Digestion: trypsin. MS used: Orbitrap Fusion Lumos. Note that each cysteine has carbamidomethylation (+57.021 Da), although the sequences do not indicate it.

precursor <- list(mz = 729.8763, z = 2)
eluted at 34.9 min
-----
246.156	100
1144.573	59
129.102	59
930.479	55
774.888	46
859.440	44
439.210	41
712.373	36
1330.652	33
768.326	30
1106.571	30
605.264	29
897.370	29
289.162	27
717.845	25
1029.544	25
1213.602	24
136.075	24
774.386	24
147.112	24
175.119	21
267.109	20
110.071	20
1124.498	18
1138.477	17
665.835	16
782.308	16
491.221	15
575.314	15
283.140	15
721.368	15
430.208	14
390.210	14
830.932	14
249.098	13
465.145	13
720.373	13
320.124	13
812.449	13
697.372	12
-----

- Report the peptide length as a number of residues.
  Its length is 12 residues.

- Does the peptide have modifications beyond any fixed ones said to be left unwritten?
  No reportable modification.

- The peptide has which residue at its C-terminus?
  R = arginine.

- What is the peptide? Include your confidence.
  KWDVAFHITDAR (almost certain, 99%)

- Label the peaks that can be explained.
  imm H (110.07) | y1 (175.12) | y2 (246.16) | b3 (430.21) | y5 (575.31) | y11²⁺ (665.84) | y6 (712.37) | precursor-NH3²⁺ (721.37) | y7 (859.44) | y8 (930.48) | y9 (1029.54) | y10 (1144.57) | b10 (1213.60) | y11 (1330.65)

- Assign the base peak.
  The m/z 246.156 peak is y2, meaning the last 2 residues (AR), charge 1+.